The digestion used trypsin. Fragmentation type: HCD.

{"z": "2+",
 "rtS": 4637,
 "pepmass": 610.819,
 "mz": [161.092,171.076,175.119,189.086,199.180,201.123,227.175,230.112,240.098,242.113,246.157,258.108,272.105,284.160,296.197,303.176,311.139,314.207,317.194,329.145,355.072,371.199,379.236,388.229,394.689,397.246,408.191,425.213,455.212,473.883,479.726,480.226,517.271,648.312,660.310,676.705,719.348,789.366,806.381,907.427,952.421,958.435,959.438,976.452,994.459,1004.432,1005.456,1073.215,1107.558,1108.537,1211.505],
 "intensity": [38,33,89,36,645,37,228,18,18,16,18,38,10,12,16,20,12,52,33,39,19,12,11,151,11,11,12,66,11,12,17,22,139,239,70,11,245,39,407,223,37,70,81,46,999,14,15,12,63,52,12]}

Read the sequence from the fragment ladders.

Precursor: m/z 610.819; charge: 2+; neutral mass: 1219.623 Da.

y ions in order from the C-terminus, measured from water plus a proton (19.018):
y1 175.119: +156.101 = R
y2 246.157: +71.038 = A
y3 317.194: +71.037 = A
y4 388.229: +71.035 = A
y5 517.271: +129.042 = E
y6 648.312: +131.041 = M
y7 719.348: +71.036 = A
y8 806.381: +87.033 = S
y9 907.427: +101.046 = T
y10 994.459: +87.032 = S
Intact peptide (MH+) less the final y ion: 226.17 = tentatively L/I + L/I

b series from the N-terminal end, starting value H+ (1.007):
b2 227.175: +226.168 = tentatively L/I + L/I
b3 314.207: +87.032 = S

Combined: [226.168 Da]STSAMEAAAR. These steps give only the mass of each gap.

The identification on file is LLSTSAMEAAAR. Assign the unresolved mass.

- LL: calculated 226.168, observed 226.168
Calculated mass 1219.623 Da; observed 1219.623 Da.

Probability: 99%
Assigned peaks:
161.092,internal ST-CO
171.076,internal ST-H2O
175.119,y1
189.086,internal ST
199.180,a2
201.123,internal LS
227.175,b2
246.157,y2
296.197,b3-H2O
314.207,b3
317.194,y3
371.199,y4-NH3
388.229,y4
394.689,y8-H2O^2+
397.246,b4-H2O
517.271,y5
648.312,y6
719.348,y7
806.381,y8
907.427,y9
976.452,y10-H2O
994.459,y10